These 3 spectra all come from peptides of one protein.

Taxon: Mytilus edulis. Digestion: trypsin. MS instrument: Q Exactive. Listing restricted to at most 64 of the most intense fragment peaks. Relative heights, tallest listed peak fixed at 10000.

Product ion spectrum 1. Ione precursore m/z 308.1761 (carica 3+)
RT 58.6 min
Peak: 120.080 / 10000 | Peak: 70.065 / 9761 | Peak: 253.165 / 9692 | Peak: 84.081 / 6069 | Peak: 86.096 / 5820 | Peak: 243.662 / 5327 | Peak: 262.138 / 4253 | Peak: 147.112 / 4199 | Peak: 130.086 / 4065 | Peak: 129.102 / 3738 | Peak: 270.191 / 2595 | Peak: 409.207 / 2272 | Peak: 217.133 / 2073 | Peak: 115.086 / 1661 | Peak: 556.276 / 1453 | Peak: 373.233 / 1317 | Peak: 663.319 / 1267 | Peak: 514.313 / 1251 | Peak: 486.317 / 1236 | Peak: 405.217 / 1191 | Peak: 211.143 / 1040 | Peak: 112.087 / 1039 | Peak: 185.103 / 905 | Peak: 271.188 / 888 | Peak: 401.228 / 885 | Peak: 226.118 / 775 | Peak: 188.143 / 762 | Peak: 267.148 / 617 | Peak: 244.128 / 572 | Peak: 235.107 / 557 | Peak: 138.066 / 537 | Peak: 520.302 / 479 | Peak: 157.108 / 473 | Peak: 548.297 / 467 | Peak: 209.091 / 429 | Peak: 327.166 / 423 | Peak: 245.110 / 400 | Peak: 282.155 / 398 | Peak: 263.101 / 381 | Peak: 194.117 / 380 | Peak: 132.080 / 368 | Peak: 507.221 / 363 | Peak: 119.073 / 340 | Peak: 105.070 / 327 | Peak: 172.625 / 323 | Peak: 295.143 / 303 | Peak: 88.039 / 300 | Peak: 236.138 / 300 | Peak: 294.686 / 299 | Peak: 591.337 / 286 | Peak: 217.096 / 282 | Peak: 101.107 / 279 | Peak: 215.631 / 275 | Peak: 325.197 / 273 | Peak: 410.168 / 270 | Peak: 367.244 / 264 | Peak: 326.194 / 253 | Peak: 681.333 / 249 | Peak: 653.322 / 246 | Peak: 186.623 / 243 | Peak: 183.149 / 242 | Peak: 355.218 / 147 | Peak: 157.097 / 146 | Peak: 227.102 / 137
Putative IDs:
  LRPFFDK - 0.99
Ions assigned:
ion	m/z
y1	147.112
y2	262.138
y3	409.207
y4	556.276
y5	653.322
y5^2	327.166
y6^2	405.217
b2	270.191
b3	367.244
b4	514.313
y1-18	129.102
y1-17	130.086
y2-18	244.128
y2-17	245.110
b2-17	253.165
a4	486.317
internal FD-28	235.107
internal FD	263.101
internal FF-28	267.148
internal FF	295.143
internal RPF	401.228
internal FFD	410.168
internal PFFD	507.221
internal RPFF	548.297
imm. P	70.065
imm. K-17	84.081
imm. L/I	86.096
imm. D	88.039
imm. K	101.107
imm. R-17	112.087
imm. F	120.080

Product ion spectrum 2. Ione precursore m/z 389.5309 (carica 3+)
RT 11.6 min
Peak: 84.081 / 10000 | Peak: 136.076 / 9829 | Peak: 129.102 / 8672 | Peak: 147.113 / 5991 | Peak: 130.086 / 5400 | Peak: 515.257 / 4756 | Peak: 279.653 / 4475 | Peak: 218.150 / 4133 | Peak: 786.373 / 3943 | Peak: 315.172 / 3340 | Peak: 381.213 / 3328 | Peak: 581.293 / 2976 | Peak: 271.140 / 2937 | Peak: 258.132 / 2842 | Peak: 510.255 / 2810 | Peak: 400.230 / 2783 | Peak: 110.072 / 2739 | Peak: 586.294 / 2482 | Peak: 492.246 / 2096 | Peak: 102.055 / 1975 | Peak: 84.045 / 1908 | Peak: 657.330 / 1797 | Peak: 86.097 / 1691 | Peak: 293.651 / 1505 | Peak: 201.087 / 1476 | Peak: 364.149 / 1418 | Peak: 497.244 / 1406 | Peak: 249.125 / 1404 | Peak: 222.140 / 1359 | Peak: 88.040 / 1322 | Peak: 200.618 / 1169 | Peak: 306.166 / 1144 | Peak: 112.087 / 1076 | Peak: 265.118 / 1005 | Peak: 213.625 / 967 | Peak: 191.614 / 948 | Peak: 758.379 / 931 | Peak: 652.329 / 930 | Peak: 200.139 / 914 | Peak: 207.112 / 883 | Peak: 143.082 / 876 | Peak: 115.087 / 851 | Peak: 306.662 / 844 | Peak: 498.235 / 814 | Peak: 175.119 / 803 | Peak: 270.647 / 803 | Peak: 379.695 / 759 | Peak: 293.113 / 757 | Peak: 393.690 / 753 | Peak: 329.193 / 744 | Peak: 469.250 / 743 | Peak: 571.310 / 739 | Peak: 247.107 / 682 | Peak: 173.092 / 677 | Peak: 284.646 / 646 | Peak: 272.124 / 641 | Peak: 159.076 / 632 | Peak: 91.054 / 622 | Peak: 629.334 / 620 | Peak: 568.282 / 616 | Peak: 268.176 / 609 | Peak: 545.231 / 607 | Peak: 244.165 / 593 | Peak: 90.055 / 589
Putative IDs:
  RKDDAAEYAK - 0.99
Ions assigned:
ion	m/z
y1	147.113
y2	218.150
y3	381.213
y4	510.255
y5	581.293
y6	652.329
b3	400.230
b3^2	200.618
b4	515.257
b4^2	258.132
b5	586.294
b5^2	293.651
b6	657.330
b7	786.373
b7^2	393.690
y1-18	129.102
y1-17	130.086
y2-18	200.139
y4-18	492.246
b2-17	268.176
b3-18^2	191.614
b4-18	497.244
b4-17	498.235
b4-18^2	249.125
b5-18	568.282
b5-18^2	284.646
a6	629.334
a7	758.379
internal AA-28	115.087
internal AA	143.082
internal AE-28	173.092
internal AE	201.087
internal EY-28	265.118
internal AAE	272.124
internal EY	293.113
internal AEY	364.149
imm. E-18	84.045
imm. K-17	84.081
imm. D	88.040
imm. E	102.055
imm. R-17	112.087
imm. Y	136.076

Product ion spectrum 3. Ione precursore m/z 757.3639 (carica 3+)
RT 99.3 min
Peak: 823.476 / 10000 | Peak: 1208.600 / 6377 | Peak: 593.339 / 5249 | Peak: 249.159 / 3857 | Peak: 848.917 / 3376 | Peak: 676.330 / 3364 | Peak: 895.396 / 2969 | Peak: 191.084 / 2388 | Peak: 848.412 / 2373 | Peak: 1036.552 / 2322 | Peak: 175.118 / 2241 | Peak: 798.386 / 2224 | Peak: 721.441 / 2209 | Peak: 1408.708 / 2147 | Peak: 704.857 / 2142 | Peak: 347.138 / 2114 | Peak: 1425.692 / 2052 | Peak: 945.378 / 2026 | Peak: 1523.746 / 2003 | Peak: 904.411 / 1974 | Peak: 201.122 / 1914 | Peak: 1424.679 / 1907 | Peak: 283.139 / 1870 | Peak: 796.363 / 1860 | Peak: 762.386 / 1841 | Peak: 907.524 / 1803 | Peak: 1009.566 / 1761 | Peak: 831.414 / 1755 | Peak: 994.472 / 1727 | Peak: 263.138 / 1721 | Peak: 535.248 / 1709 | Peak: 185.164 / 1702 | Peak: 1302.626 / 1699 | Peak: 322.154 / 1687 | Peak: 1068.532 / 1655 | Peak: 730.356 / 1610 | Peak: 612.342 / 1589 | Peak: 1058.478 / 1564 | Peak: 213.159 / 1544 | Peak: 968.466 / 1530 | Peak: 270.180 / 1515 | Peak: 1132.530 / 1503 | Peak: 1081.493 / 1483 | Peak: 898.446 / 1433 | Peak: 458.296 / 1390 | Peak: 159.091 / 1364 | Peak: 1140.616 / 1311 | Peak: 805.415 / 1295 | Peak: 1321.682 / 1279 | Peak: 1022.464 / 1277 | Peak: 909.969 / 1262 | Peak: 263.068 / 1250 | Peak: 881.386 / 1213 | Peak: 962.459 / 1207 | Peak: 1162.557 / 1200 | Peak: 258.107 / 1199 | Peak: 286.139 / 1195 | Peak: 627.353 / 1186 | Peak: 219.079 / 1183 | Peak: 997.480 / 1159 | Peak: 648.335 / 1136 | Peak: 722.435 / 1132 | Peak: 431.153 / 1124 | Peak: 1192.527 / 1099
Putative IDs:
  M[+15.9949]AQEVTADSLGDEWKGYVVR - 0.99
Ions assigned:
ion	m/z
y1	175.118
y5	593.339
y6	721.441
y8	1036.552
y10	1208.600
y11	1321.682
y12	1408.708
y12^2	704.857
y13	1523.746
y15^2	848.412
b2	219.079
b3	347.138
b3-64	283.139
a2	191.084
internal LGD	286.139
internal DEW	431.153
imm. W	159.091
y15^2+i	848.917

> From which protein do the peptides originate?
40S ribosomal protein S6 (MEDL_10260, A0A8S3QFE6).

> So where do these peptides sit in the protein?
LRPFFDK (24-30), MAQEVTADSLGDEWKGYVVR (32-51), RKDDAAEYAK (203-212).

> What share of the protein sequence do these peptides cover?
Coverage: 37 of 242 residues, 15%.